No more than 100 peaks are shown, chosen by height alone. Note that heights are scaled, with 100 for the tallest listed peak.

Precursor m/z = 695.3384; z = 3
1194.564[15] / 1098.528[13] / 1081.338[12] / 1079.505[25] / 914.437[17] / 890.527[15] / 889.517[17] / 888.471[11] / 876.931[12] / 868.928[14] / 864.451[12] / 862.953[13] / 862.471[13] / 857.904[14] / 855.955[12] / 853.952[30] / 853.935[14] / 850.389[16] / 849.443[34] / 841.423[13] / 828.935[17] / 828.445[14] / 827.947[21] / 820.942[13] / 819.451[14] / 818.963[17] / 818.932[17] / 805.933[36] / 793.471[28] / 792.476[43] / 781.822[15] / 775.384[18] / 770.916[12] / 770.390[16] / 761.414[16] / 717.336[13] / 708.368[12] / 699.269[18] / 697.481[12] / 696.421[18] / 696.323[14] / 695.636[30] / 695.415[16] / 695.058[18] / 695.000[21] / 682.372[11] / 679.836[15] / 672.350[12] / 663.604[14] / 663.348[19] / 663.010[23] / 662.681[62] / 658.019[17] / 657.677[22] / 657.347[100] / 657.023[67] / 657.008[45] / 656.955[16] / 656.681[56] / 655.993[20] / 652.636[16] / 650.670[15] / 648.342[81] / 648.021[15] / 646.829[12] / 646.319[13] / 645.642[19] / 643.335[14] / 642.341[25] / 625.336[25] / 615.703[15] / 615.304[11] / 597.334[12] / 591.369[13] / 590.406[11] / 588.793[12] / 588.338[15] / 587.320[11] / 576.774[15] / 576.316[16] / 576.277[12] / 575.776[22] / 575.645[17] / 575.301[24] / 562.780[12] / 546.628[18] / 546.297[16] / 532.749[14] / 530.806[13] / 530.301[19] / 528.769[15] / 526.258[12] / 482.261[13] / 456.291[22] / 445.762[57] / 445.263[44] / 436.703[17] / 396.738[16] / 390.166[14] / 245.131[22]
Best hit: PFSPPVTSNTS[Phospho]PPPAAPLAR
ID confidence: 0.75
Close rivals: PFSPPVTSNT[Phospho]SPPPAAPLAR, 0.20
Protein match: F-BAR domain only protein 2 (FCHO2, Q0JRZ9)
Ions assigned under the best match:
245.131: b(2)
396.738: y(8)²⁺
445.263: y(9)²⁺
456.291: y(4)
482.261: int PPVTS
526.258: b(5)
528.769: y(10)²⁺
530.301: y(11)-H3PO4²⁺
530.806: y(11)-H3PO4²⁺ isotope
587.320: y(12)-H3PO4²⁺
597.334: a(6)
625.336: b(6)
662.681: prec-H3PO4³⁺
663.010: prec-H3PO4³⁺ isotope
663.348: prec-H3PO4³⁺ 2nd isotope
679.836: y(13)²⁺
708.368: b(7)-H2O
792.476: y(8)
827.947: y(17)-H3PO4²⁺
828.445: y(17)-H3PO4²⁺ isotope
876.931: y(17)²⁺
889.517: y(9)
890.527: y(9) isotope
1194.564: b(12)-H3PO4

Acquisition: The biological source of the sample is Homo sapiens. The digestion used trypsin. Instrument of acquisition: autoflex.